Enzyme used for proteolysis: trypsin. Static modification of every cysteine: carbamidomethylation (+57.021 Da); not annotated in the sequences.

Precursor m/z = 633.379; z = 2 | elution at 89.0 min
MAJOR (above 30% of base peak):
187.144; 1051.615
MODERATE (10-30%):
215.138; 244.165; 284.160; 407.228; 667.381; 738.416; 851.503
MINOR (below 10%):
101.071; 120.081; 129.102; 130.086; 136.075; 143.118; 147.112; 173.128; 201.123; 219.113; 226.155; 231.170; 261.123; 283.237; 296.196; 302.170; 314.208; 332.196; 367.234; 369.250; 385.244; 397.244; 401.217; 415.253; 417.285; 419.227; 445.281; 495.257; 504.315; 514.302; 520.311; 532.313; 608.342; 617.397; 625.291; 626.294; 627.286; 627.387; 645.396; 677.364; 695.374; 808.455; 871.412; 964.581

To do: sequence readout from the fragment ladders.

The precursor at m/z 633.379, charge 2+, has a neutral mass of 1264.743 Da.

In the y series, reading runs from the C-terminus and begins at water plus a proton (19.018):
y1 147.112: +128.094 = K
y2 244.165: +97.053 = P
y3 407.228: +163.063 = Y
y4 520.311: +113.083 = L/I
y5 667.381: +147.070 = F
y6 738.416: +71.035 = A
y7 851.503: +113.087 = L/I
y8 964.581: +113.078 = L/I
y9 1051.615: +87.034 = S
MH+ - last y ion: 214.14 = a gap (could be L/I + T, in either order)

Series: b; read from: N-terminus; start: a proton (1.007):
b2 215.138: +214.131 = a gap (could be L/I + T, in either order)
b3 302.170: +87.032 = S
b4 415.253: +113.083 = L/I

That gives {214.131}SLLAFLYPK; these steps do not settle the rest. Each L may be isoleucine.

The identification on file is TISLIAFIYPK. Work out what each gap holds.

TI accounts for the 214.131 gap (calc. 214.132).
Total: 1264.743 Da calculated, 1264.743 Da from the precursor.

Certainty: 99%
Explained peaks: 147.112 is y1 +K, 244.165 is y2 +P, 407.228 is y3 +Y, 520.311 is y4 +I, 667.381 is y5 +F, 738.416 is y6 +A, 851.503 is y7 +I, 964.581 is y8 +L, 1051.615 is y9 +S, 215.138 is b2 +TI, 302.170 is b3 +S, 415.253 is b4 +L, 129.102 is y1-H2O, 130.086 is y1-NH3, 226.155 is y2-H2O, 284.160 is b3-H2O, 397.244 is b4-H2O, 187.144 is a2, 173.128 is int(IS-CO), 201.123 is int(IS), 219.113 is int(AF), 261.123 is int(YP), 296.196 is int(ISL-H2O), 314.208 is int(ISL), 332.196 is int(IAF), 385.244 is int(SLIA), 445.281 is int(LIAF), 495.257 is int(AFIY), 120.081 is Imm-F, 136.075 is Imm-Y